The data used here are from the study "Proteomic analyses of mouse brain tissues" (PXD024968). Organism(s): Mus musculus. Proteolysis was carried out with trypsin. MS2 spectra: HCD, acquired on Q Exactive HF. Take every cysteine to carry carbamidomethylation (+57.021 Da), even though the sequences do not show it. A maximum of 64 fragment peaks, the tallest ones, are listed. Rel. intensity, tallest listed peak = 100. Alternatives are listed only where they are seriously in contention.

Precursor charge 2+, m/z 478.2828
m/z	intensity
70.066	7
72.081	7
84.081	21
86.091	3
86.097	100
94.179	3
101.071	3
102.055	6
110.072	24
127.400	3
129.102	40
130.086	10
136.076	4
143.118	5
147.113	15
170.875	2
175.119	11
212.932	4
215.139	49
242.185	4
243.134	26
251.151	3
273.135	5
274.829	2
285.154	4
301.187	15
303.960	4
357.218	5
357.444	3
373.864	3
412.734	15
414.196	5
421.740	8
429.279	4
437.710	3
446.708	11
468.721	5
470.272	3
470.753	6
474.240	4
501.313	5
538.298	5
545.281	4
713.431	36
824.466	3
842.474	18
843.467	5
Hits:
  IEGNLKGPK	almost certain, 99%
Molecular formula: C42H74N12O13
Theoretical neutral mass: 954.5498 Da
Intensity explained: 74%
Bonds covered: 6 of 8
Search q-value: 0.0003
Taxon: Mus musculus
Precursor neutral mass: 954.551 Da
Residues the ladder does not order: G3-N4, G7-P8
Identified fragments:
mz,ion
86.097,immonium L/I
215.139,a_2
129.102,y_1-H2O
713.431,y_7
243.134,b_2
84.081,immonium K-NH3
842.474,y_8
147.113,y_1
301.187,y_3
412.734,y_8-H2O 2+
130.086,y_1-NH3
421.740,y_8 2+
70.066,immonium P
102.055,immonium E
357.218,y_7 2+
414.196,b_4
285.154,int(GNL)
242.185,int(LK)
429.279,y_4
824.466,y_8-H2O